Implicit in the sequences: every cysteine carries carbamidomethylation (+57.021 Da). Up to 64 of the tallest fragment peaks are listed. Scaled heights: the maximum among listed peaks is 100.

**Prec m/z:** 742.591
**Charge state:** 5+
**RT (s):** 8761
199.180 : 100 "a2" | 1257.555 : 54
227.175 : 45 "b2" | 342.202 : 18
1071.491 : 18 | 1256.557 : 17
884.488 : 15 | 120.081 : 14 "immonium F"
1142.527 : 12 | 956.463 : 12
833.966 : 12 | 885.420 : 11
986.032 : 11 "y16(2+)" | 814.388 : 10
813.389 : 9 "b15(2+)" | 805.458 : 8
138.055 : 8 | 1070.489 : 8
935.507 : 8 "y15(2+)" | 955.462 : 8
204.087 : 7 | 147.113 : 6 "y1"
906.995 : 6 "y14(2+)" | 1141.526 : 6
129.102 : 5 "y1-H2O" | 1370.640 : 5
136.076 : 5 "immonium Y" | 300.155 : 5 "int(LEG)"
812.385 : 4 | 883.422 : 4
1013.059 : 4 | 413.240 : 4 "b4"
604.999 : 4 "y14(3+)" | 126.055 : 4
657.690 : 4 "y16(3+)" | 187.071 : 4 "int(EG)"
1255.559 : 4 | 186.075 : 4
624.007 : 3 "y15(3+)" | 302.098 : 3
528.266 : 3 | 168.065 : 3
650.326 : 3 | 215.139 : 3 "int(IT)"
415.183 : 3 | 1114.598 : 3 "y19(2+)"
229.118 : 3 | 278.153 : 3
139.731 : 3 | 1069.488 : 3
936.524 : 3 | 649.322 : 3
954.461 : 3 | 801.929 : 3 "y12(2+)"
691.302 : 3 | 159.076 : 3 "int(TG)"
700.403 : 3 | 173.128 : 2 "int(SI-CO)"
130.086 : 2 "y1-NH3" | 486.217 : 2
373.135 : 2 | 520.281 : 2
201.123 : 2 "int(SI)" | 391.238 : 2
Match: LLEGEETRFSTFAGSITGPLYTHRPPIT[+203.0794]ISSK
Match probability: 15%
Other possibilities: LLEGEETRFSTFAGSITGPLYT[+203.0794]HRPPITISSK (confidence 10%); anything else (confidence 75%)
Neutral mass: 3707.919 Da

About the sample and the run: The sample was prepared from Homo sapiens. Sample conditions: material: brain; extract: sarkosyl-insoluble fraction; clinical group: Parkinson's disease; method: label-free LC-MS/MS, Q Exactive Plus. The digesting enzyme was trypsin. Precursors were fragmented using HCD.